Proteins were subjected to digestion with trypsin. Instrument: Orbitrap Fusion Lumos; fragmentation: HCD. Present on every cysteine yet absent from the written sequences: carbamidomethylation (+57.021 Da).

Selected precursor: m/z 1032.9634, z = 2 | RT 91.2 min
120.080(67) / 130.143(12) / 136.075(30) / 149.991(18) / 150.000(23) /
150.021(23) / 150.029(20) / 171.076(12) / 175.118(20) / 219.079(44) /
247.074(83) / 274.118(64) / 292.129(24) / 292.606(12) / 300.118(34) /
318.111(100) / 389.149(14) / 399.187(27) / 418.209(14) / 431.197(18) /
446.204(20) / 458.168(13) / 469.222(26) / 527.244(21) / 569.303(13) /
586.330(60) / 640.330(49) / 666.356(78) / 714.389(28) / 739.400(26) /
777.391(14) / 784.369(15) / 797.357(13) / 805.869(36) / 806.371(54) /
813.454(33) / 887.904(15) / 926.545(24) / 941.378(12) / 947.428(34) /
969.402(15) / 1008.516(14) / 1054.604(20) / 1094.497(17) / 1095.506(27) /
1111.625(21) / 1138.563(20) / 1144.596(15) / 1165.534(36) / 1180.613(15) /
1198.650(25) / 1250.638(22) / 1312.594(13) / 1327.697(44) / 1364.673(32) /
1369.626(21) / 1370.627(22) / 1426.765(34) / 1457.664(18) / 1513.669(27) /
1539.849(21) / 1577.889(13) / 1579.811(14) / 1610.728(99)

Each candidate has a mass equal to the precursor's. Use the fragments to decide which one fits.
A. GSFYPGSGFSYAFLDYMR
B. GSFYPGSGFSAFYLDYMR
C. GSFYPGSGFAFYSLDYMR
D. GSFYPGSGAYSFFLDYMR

C (GSFYPGSGFAFYSLDYMR). The counts of b and y ions that match are 9 for A, 9 for B, 12 for C and 8 for D.

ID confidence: 99%
Assigned peaks: 1610.73 = y14, 120.08 = imm F, 274.12 = b3-H2O, 806.37 = y14++ iso1, 1165.53 = y9, 805.87 = y14++, 947.43 = y7, 136.08 = imm Y, 1513.67 = y13, 469.22 = y3, 292.13 = b3, 1370.63 = y11 iso1, 1369.63 = y11, 446.20 = int PGSGF, 175.12 = y1, 1094.50 = y8, 784.37 = y6, 1312.59 = y10, 797.36 = y14-NH3++